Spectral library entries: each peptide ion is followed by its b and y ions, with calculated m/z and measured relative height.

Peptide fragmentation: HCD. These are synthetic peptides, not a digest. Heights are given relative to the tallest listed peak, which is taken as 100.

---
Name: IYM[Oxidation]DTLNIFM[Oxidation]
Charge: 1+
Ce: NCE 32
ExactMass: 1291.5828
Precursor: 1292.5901
mz_array: [166.053, 277.155, 313.122, 424.190, 426.206, 539.217, 540.249, 640.265, 753.349, 867.392, 980.476]
intensity_array: [23, 26, 100, 44, 15, 36, 15, 67, 30, 47, 22]
annotation: ["y1", "b2", "y2", "b3", "y3", "b4", "y4", "b5", "b6", "b7", "b8"]

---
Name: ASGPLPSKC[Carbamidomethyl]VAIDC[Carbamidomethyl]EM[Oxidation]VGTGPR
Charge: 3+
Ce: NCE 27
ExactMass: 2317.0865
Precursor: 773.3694
mz_array: [159.076, 175.119, 216.098, 272.172, 313.151, 329.193, 367.187, 426.235, 430.241, 431.708, 449.726, 487.262, 499.260, 511.723, 523.287, 534.779, 569.237, 586.331, 591.321, 610.320, 625.779, 648.834, 661.297, 728.850, 733.366, 793.371, 862.409, 866.889, 898.445, 916.423, 946.937, 995.458, 997.514, 1003.479, 1022.439, 1052.005, 1068.551, 1080.516, 1137.466, 1181.635, 1250.550, 1296.662, 1321.588, 1456.692]
intensity_array: [4, 2, 2, 9, 4, 31, 3, 34, 17, 2, 10, 100, 16, 20, 2, 30, 14, 43, 7, 3, 14, 14, 3, 2, 39, 7, 33, 11, 12, 5, 48, 2, 24, 3, 38, 3, 60, 5, 82, 27, 24, 15, 13, 2]
annotation: ["b2", "y1", "b3", "y2", "b4", "y3", "y7++", "b5", "y4", "y8++", "b9++", "y5", "b10++", "y9++", "b6", "b11++", "y10++", "y6", "b12++", "b7", "y11++", "b13++", "y12++", "b14++", "y7", "b15++", "y8", "b16++", "b9", "b17++", "y17++", "b19++", "b10", "y18++", "y9", "y19++", "b11", "y20++", "y10", "b12", "y11", "b13", "y12", "b14"]

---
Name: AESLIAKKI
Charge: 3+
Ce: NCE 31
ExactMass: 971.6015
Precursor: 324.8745
mz_array: [132.102, 201.087, 230.168, 260.197, 286.710, 288.119, 343.252, 386.768, 388.292, 451.289, 459.329, 572.413, 685.497, 772.529]
intensity_array: [10, 27, 1, 100, 10, 10, 5, 4, 35, 2, 68, 45, 5, 2]
annotation: ["y1", "b2", "y4++", "y2", "y5++", "b3", "y6++", "y7++", "y3", "y8++", "y4", "y5", "y6", "y7"]

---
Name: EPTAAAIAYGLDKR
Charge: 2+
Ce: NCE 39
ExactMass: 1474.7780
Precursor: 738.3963
mz_array: [175.119, 227.103, 303.214, 328.150, 399.187, 411.727, 418.241, 468.269, 470.225, 503.788, 531.325, 539.306, 541.262, 574.825, 588.346, 625.349, 654.346, 725.383, 751.410, 822.447, 935.531, 1006.568, 1077.605, 1148.642, 1249.690]
intensity_array: [30, 3, 100, 3, 3, 1, 3, 1, 4, 1, 1, 1, 5, 1, 12, 1, 1, 1, 17, 38, 25, 31, 19, 9, 7]
annotation: ["y1", "b2", "y2", "b3", "b4", "y7++", "y3", "y8++", "b5", "y9++", "y4", "y10++", "b6", "y11++", "y5", "y12++", "b7", "b8", "y6", "y7", "y8", "y9", "y10", "y11", "y12"]

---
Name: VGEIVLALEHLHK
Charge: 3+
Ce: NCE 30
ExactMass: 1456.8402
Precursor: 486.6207
mz_array: [147.113, 157.097, 284.172, 286.140, 388.724, 397.256, 399.224, 424.243, 480.785, 530.319, 534.315, 586.861, 651.382, 663.357, 679.893, 776.441, 847.478, 960.562, 1059.631]
intensity_array: [20, 27, 16, 27, 4, 7, 24, 17, 28, 38, 14, 25, 22, 19, 100, 29, 48, 38, 15]
annotation: ["y1", "b2", "y2", "b3", "y6++", "y3", "b4", "y7++", "y8++", "y9++", "y4", "y10++", "y11++", "y5", "y12++", "y6", "y7", "y8", "y9"]

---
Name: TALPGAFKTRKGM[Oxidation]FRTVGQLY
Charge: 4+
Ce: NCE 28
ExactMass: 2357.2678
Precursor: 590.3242
mz_array: [173.092, 182.081, 286.176, 295.165, 439.232, 459.255, 492.269, 511.287, 593.994, 640.349, 646.024, 659.356, 680.361, 688.379, 688.711, 691.707, 726.405, 729.402, 753.081, 839.964, 890.488, 924.501, 988.530, 1032.562, 1037.057]
intensity_array: [66, 90, 18, 16, 1, 2, 1, 2, 44, 3, 3, 6, 6, 3, 80, 100, 44, 36, 4, 2, 30, 4, 4, 10, 2]
annotation: ["b2", "y1", "b3", "y2", "y11+++", "b13+++", "y8++", "b6", "b16+++", "y16+++", "b18+++", "y17+++", "y6", "b13++", "b19+++", "y18+++", "b20+++", "y19+++", "y20+++", "b15++", "b16++", "y15++", "y17++", "b19++", "y18++"]